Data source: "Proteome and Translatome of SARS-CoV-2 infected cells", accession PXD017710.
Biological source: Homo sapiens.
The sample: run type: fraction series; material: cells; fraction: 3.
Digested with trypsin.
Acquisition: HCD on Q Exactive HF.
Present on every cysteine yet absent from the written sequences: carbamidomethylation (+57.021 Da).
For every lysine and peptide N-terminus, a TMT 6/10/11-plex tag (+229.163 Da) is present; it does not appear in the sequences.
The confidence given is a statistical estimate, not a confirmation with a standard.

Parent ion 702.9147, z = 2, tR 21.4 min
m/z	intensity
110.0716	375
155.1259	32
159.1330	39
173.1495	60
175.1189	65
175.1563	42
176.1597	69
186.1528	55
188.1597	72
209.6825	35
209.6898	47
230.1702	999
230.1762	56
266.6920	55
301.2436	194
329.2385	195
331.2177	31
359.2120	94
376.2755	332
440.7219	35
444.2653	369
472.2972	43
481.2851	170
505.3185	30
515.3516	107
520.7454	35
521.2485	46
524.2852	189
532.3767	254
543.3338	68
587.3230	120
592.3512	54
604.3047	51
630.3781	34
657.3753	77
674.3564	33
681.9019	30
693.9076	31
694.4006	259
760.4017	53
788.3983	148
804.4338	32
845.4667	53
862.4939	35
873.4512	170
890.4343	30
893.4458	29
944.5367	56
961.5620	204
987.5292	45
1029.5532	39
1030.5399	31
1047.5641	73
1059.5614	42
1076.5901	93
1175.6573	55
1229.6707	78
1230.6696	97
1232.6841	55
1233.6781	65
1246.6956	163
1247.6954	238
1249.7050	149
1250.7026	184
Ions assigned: 376.2755: y1 +K, 532.3767: y2 +R, 862.4939: y5 +NTD, 961.5620: y6 +V, 481.2851: y6 2+, 1076.5901: y7 +D, 329.2385: b1 +V, 444.2653: b2 +D, 543.3338: b3 +V, 657.3753: b4 +N, 873.4512: b6 +TD, 1029.5532: b7 +R, 515.3516: y2-NH3, 630.3781: y3-NH3, 845.4667: y5-NH3, 944.5367: y6-NH3, 1059.5614: y7-NH3, 301.2436: a1, 693.9076: p-H2O 2+, 694.4006: p-NH3 2+, 230.1702: whole tag
ID: VDVNTDRK
Reliability: almost certain, 99%
Runners-up: none close
Formula: C54[13C]8H107N15[15N]2O19; Calculated monoisotopic mass: 1403.8138 Da; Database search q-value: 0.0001; Precursor neutral mass: 1403.815 Da; Order not fixed by the main ion series: T5-D6